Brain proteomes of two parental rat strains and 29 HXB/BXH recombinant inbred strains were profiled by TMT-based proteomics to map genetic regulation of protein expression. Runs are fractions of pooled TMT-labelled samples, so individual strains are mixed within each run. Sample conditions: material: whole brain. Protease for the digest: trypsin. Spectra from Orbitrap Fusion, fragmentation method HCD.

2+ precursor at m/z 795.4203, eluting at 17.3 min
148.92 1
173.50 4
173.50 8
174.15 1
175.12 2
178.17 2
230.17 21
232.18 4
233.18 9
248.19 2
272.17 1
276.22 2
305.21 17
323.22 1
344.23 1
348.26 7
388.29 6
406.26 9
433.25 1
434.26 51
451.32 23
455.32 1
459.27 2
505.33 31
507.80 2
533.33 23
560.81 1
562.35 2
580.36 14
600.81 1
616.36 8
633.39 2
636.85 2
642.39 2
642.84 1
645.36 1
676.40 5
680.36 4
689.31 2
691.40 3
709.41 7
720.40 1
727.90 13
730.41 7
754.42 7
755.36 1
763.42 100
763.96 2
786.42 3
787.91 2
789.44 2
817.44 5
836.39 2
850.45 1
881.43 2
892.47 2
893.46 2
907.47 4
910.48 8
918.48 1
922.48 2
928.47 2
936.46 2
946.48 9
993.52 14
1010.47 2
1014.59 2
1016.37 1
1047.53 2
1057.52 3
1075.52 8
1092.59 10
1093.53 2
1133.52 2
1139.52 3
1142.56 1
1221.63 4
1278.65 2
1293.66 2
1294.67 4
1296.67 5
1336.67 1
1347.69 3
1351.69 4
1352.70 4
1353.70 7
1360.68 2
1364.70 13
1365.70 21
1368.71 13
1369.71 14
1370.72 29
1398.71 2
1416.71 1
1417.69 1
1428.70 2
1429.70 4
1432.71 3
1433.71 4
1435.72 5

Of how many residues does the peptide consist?
It has 8 residues.

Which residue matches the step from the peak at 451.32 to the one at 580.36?
Gap 129.04: glutamate (E), residue mass 129.04.

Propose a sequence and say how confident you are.
[TMTpro]-EVM[Oxidation]NSEEK[TMTpro]
Confidence: 99%
Not ruled out: none close

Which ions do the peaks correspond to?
{"763.42": "precursor-CH4SO++", "434.26": "b(1)+", "505.33": "a(2)+", "533.33": "b(2)+", "451.32": "y(1)+", "305.21": "cleaved tag", "580.36": "y(2)+", "993.52": "y(6)-CH4SO+", "1092.59": "y(7)-CH4SO+", "406.26": "a(1)+", "946.48": "b(6)-CH4SO+", "1075.52": "b(7)-CH4SO+", "616.36": "b(3)-CH4SO+", "910.48": "y(5)+", "709.41": "y(3)+", "730.41": "b(4)-CH4SO+", "817.44": "b(5)-CH4SO+", "680.36": "b(3)+", "1057.52": "y(6)+", "786.42": "precursor-H2O++", "1139.52": "b(7)+", "691.40": "y(3)-H2O+", "562.35": "y(2)-H2O+", "892.47": "y(5)-H2O+", "1010.47": "b(6)+", "893.46": "y(5)-NH3+", "881.43": "b(5)+"}

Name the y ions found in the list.
y1, y2, y3, y5 and y6.

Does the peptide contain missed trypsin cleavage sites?
There are none.